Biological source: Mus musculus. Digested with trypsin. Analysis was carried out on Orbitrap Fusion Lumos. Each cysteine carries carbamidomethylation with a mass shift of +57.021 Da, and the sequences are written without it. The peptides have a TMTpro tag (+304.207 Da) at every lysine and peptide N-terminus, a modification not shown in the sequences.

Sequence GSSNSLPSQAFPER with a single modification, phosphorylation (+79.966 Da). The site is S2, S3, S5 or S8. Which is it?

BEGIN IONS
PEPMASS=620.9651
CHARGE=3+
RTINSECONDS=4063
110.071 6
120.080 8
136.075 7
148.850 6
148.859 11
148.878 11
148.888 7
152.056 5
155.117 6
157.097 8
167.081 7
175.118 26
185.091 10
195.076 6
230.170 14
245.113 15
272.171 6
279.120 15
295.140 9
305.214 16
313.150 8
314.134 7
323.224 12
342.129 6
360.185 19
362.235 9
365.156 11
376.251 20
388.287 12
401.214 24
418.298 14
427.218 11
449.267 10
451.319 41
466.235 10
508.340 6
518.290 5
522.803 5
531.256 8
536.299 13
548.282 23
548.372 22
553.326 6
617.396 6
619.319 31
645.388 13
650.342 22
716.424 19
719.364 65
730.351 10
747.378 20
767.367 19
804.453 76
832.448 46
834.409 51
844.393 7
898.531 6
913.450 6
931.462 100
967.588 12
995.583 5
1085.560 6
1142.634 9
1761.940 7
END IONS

When tested against b3 at 536.299 and b4 at 650.342, the placement at S5 holds and the placement at S3 does not. The signal assigned to b2 at 449.267, b3 at 536.299 and b4 at 650.342 is compatible with S5 and not with S2. Localization to S5 is in line with y8(2+) at 466.235, y7 at 834.409 and y8 at 931.462; localization to S8 is not. S5 bears the modification, and the peptide is GSSNS(ph)LPSQAFPER.

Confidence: near certain, 99%
Peak annotations: 175.118 y1, 401.214 y3, 548.282 y4, 619.319 y5, 747.378 y6, 834.409 y7, 931.462 y8, 466.235 y8(2+), 362.235 b1, 449.267 b2, 536.299 b3, 650.342 b4, 531.256 y4-17, 730.351 y6-17, 913.450 y8-18, 518.290 b3-18, 719.364 b5-98, 832.448 b6-98, 157.097 int PS-28, 167.081 int PS-18, 185.091 int PS, 295.140 int PSQ-18, 313.150 int PSQ, 120.080 imm(F), 305.214 cleaved tag